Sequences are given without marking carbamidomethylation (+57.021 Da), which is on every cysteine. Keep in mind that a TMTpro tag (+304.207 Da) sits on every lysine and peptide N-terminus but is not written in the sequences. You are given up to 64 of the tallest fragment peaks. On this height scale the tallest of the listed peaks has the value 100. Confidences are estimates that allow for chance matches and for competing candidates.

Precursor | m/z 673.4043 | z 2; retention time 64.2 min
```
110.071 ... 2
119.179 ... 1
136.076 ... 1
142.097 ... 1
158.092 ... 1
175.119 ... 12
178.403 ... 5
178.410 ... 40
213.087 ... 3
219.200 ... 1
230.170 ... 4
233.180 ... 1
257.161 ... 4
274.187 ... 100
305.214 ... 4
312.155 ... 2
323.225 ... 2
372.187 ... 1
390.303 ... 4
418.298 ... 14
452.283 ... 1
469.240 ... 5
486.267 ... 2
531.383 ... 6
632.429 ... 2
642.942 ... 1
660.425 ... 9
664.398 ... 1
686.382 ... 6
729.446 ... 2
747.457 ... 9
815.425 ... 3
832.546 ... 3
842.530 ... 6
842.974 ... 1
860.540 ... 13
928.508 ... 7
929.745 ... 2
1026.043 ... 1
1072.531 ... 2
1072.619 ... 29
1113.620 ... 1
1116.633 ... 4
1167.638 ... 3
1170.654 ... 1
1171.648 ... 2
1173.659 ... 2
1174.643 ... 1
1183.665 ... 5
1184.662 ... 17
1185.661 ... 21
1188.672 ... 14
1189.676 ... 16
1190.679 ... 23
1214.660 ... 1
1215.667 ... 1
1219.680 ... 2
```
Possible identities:
1) LLESLPDVR, 0.99
PTMs: only the fixed ones
Formula: C54[13C]7H105N13[15N]2O18
Precursor mass error: +0.2 ppm
Matched intensity: 58%
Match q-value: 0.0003
From protein: Tyrosine-protein kinase Mer (MERTK, Q12866)
Protein positions: 857-865
Order not fixed by the main ion series: P6-D7
What each peak is: y1 (175.119), y2 (274.187), y4 (486.267), y6 (686.382), y7 (815.425), y8 (928.508), b1 (418.298), b2 (531.383), b3 (660.425), b4 (747.457), b5 (860.540), b7 (1072.619), y1-NH3 (158.092), y2-NH3 (257.161), y3-NH3 (372.187), y4-NH3 (469.240), b4-H2O (729.446), b5-H2O (842.530), a1 (390.303), a3 (632.429), a5 (832.546), precursor-H2O 2+ (664.398), internal-PD (213.087), internal-PDV (312.155), cleaved tag (305.214)

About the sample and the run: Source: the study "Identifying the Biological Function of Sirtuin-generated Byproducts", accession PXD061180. The sample comes from Homo sapiens. Conditions of this sample: strain: HCT116; material: cell lysate; extract: soluble fraction after 48-58 °C heat gradient; multiplexed treatments: water control, O-acetyl-ADP-ribose, ADP-ribose, nicotinamide, NAD, AMP (1 mM each). Digestion was done with trypsin. Precursors were fragmented using HCD; instrument: Orbitrap Fusion Lumos.